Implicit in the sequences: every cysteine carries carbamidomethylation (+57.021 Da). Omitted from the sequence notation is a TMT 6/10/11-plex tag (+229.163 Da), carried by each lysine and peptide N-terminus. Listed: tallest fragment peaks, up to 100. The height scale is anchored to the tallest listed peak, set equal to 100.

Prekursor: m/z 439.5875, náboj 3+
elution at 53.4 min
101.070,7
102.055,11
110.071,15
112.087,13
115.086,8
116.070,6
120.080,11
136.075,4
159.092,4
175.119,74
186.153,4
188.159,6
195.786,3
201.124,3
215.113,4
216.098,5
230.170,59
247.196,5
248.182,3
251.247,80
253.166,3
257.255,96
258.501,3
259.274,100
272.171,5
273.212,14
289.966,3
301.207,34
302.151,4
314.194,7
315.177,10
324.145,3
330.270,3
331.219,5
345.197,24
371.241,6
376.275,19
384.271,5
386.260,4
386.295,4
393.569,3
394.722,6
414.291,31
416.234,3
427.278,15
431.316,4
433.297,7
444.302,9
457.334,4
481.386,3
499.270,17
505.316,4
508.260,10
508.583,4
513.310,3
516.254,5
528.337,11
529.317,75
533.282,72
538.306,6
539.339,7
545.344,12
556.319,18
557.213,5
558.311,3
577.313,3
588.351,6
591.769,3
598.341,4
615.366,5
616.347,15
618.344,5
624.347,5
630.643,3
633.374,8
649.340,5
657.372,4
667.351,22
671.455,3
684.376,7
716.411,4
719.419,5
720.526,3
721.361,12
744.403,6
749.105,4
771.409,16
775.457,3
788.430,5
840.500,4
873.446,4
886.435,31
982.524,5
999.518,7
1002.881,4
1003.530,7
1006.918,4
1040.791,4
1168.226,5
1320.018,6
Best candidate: ALDSQELRR
Reliability: high
Could also be: -
Molecular formula: C52[13C]4H98N17[15N]O18
Theoretical neutral mass: 1315.7411 Da
Mass error: -0.3 ppm
Intensity explained: 39%
Bond coverage: 8 of 8
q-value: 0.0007
Protein match: Importin subunit alpha (MGAL_10B011158, A0A8B6EZB4)
Neutral mass: 1315.741 Da
Order taken from the database: none
Matched peaks:
b3	529.317
y1	175.119
cleaved tag	230.170
b1	301.207
b2	414.291
y7-NH3	886.435
y4-NH3	556.319
y6-NH3	771.409
b4	616.347
y3-NH3	427.278
a1	273.212
immonium R-NH3	112.087
immonium E	102.055
y3	444.302
immonium Q	101.070
y5-NH3	684.376
y2-NH3	314.194
y8-NH3	999.518
y6++	394.722
a4	588.351
b5	744.403
y6	788.430
y2	331.219
b4-H2O	598.341
a5	716.411
a2	386.295
b6	873.446

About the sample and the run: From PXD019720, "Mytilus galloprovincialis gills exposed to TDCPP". Species of origin: Mytilus galloprovincialis. Experimental condition: run type: fraction series; material: gills; mixed conditions: control, solvent control (acetone) and TDCPP 10 µg/L at 7 and 28 days; extract: high pH reversed-phase peptide fraction; fraction: fraction 3. Protease for the digest: trypsin. The instrument was LTQ Orbitrap Elite.